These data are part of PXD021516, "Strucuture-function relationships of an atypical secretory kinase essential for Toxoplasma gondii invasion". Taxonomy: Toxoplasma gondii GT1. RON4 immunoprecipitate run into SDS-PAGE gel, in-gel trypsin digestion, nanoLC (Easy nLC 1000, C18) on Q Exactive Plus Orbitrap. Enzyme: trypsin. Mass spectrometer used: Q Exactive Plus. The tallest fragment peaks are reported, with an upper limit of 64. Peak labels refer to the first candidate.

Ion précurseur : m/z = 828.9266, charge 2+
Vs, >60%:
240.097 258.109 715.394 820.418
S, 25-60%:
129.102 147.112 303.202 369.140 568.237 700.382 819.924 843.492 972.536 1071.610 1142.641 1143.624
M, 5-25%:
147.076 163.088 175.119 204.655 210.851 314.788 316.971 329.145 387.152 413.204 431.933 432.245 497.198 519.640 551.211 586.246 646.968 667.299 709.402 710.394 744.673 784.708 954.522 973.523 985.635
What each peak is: 147.11 (y1) | 303.20 (y3) | 432.25 (y4) | 715.39 (y7) | 843.49 (y8) | 972.54 (y9) | 1071.61 (y10) | 1142.64 (y11) | 700.38 (y13^2) | 258.11 (b2) | 387.15 (b3) | 586.25 (b5) | 129.10 (y1-H2O) | 954.52 (y9-H2O) | 240.10 (b2-H2O) | 369.14 (b3-H2O) | 497.20 (b4-H2O) | 568.24 (b5-H2O) | 667.30 (b6-H2O) | 819.92 (parent-H2O^2) | 820.42 (parent-NH3^2) | 329.15 (EQA internal) | 413.20 (PSVE internal)
Sequence: EQEQAVEKPSVEGVK - almost certain, 99%
PTMs: none | Chemical formula: C70H117N19O27 | Monoisotopic mass: 1655.8366 Da | Precursor error: +1.2 ppm | Share of listed intensity explained: 81% | Backbone bonds with an ion: 10 of 14 | Source protein: Ribosomal protein RPL17 (TGGT1_299050, A0A125YQZ7) | Precursor neutral mass: 1655.839 Da | Residues whose order the peaks leave open: E1-Q2, P9-V11, G13-V14